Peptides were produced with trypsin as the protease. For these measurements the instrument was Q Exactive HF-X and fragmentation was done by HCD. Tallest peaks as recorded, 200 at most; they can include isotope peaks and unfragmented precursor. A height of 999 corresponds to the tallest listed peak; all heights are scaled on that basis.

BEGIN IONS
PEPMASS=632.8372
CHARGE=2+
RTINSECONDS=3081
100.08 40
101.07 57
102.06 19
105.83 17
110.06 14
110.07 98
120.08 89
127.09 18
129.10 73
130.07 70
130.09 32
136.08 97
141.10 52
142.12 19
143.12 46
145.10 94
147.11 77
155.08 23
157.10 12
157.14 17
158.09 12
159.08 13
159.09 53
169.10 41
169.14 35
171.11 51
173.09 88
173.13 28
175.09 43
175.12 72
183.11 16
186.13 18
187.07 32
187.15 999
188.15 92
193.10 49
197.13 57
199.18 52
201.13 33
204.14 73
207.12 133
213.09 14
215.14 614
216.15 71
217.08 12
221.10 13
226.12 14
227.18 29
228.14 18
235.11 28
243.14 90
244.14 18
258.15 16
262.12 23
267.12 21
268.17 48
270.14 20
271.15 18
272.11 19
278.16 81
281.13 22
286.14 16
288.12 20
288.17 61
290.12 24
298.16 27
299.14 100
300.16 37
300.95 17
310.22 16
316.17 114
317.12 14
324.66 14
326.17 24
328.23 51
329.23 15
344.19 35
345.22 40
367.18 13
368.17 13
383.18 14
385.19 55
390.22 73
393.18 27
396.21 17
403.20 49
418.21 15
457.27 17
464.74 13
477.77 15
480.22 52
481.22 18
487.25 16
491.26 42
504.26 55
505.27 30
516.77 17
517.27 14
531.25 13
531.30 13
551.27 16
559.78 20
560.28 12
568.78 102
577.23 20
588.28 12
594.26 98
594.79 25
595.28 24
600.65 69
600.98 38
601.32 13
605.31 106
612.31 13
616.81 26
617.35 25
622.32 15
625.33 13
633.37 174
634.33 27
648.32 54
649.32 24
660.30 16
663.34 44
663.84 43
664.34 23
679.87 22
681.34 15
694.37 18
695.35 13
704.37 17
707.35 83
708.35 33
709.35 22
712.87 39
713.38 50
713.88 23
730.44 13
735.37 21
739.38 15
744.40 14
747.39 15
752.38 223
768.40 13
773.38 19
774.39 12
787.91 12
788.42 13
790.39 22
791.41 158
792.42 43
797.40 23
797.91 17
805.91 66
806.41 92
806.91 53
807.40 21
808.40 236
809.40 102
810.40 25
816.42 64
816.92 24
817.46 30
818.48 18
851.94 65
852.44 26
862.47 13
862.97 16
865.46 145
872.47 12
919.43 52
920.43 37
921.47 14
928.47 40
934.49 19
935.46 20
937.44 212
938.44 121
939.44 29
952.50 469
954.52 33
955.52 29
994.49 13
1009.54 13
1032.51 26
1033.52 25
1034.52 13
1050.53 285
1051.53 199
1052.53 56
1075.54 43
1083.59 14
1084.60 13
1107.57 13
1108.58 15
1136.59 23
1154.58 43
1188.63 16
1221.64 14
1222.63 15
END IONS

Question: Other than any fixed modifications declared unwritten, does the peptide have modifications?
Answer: Negative.

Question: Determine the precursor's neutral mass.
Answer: 1263.660 Da. Working: subtract the proton mass 1.00728 from the m/z, then multiply by 2.

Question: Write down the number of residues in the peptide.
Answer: Length: 11 residues.

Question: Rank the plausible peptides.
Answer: TLLETLNSDMK
ID confidence: very strong, 99%

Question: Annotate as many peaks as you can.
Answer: 147.11 y1+, 278.16 y2+, 393.18 y3+, 480.22 y4+, 594.26 y5+, 707.35 y6+, 808.40 y7+, 937.44 y8+, 1050.53 y9+, 215.14 b2+, 328.23 b3+, 457.27 b4+, 872.47 b8+, 129.10 y1-H2O+, 130.09 y1-NH3+, 577.23 y5-NH3+, 790.39 y7-H2O+, 919.43 y8-H2O+, 1032.51 y9-H2O+, 516.77 y9-H2O++, 197.13 b2-H2O+, 310.22 b3-H2O+, 187.15 a2+, 317.12 internal NSD, 326.17 internal LET-H2O, 344.19 internal LET, 102.06 imm(E), 188.15 a2+ 13C, 216.15 b2+ 13C, 329.23 b3+ 13C, 481.22 y4+ 13C, 517.27 y9-H2O++ 13C, 708.35 y6+ 13C, 709.35 y6+ 13C2, 809.40 y7+ 13C, 810.40 y7+ 13C2, 920.43 y8-H2O+ 13C, 938.44 y8+ 13C, 939.44 y8+ 13C2, 1033.52 y9-H2O+ 13C, 1034.52 y9-H2O+ 13C2, 1051.53 y9+ 13C, 1052.53 y9+ 13C2
Likely co-fragmented peptide: ATIGEVGNAEHSLINWGK, 3+, precursor 632.67. Ions: 173.09 b2+, 204.14 y2+, 390.22 y3+, 504.26 y4+, 617.35 y5+, 730.44 y6+, 817.46 y7+